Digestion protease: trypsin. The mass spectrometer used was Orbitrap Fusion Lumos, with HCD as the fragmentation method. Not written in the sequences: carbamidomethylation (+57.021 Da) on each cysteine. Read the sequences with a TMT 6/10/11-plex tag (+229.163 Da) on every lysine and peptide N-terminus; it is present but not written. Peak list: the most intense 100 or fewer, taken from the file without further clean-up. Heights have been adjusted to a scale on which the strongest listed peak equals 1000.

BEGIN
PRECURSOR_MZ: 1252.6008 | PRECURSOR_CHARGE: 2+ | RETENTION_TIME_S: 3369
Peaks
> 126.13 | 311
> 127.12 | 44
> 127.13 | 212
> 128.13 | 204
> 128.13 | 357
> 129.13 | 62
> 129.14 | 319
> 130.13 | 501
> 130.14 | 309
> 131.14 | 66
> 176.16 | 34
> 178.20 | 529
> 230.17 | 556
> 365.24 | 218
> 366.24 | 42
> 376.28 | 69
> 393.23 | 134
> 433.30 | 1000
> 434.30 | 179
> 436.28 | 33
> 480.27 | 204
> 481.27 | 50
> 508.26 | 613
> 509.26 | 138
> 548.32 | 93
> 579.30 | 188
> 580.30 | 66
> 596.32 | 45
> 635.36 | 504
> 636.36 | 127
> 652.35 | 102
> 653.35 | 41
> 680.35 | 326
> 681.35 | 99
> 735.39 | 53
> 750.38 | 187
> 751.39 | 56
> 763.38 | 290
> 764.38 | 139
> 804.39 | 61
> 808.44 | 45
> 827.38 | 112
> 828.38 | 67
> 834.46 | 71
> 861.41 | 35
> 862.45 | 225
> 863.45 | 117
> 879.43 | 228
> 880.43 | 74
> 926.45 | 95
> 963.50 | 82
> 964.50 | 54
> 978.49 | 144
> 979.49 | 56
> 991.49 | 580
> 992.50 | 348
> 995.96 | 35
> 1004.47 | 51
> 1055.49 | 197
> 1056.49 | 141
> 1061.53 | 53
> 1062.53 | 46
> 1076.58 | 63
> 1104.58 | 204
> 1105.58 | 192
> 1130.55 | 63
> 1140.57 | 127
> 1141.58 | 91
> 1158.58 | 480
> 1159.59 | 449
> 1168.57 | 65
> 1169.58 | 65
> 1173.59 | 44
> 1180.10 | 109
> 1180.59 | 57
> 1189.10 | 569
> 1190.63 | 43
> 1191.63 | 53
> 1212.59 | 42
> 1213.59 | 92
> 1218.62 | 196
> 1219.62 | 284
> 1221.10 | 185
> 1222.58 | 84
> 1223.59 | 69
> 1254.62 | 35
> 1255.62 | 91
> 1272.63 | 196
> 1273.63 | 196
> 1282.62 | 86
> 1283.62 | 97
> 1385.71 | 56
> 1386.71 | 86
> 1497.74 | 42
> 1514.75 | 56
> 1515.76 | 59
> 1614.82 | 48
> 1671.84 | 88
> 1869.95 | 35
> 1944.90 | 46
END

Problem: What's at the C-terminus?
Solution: The residue is lysine (K).

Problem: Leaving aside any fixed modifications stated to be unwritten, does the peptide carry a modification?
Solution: Yes. Modification list: oxidation on M5 and oxidation on M11.

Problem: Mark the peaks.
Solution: 376.28 is y1, 433.30 is y2, 548.32 is y3, 635.36 is y4, 750.38 is y5, 879.43 is y6, 978.49 is y7, 1222.58 is y9, 393.23 is b1, 508.26 is b2, 579.30 is b3, 680.35 is b4, 827.38 is b5, 926.45 is b6, 1055.49 is b7, 1168.57 is b8, 1282.62 is b9, 861.41 is y6-H2O, 1061.53 is y8-CH4SO, 1158.58 is y9-CH4SO, 1272.63 is y10-CH4SO, 1385.71 is y11-CH4SO, 1514.75 is y12-CH4SO, 763.38 is b5-CH4SO, 862.45 is b6-CH4SO, 991.49 is b7-CH4SO, 1104.58 is b8-CH4SO, 1218.62 is b9-CH4SO, 365.24 is a1, 480.27 is a2, 652.35 is a4, 1140.57 is a8, 1254.62 is a9, 230.17 is whole tag, 126.13 is tag reporter, 127.12 is tag reporter, 127.13 is tag reporter, 128.13 is tag reporter, 128.13 is tag reporter, 129.13 is tag reporter, 129.14 is tag reporter, 130.13 is tag reporter, 130.14 is tag reporter, 131.14 is tag reporter, 366.24 is a1+i, 434.30 is y2+i, 481.27 is a2+i, 509.26 is b2+i, 580.30 is b3+i, 636.36 is y4+i, 653.35 is a4+i, 681.35 is b4+i, 751.39 is y5+i, 764.38 is b5-CH4SO+i, 828.38 is b5+i, 863.45 is b6-CH4SO+i, 880.43 is y6+i, 979.49 is y7+i, 992.50 is b7-CH4SO+i, 1056.49 is b7+i, 1062.53 is y8-CH4SO+i, 1105.58 is b8-CH4SO+i, 1141.58 is a8+i, 1159.59 is y9-CH4SO+i, 1169.58 is b8+i, 1219.62 is b9-CH4SO+i, 1223.59 is y9+i, 1273.63 is y10-CH4SO+i, 1283.62 is b9+i, 1386.71 is y11-CH4SO+i, 1515.76 is y12-CH4SO+i

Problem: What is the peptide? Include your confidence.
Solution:
1. YDATM[Oxidation]VEINPM[Oxidation]VEDSDGK, probability 0.99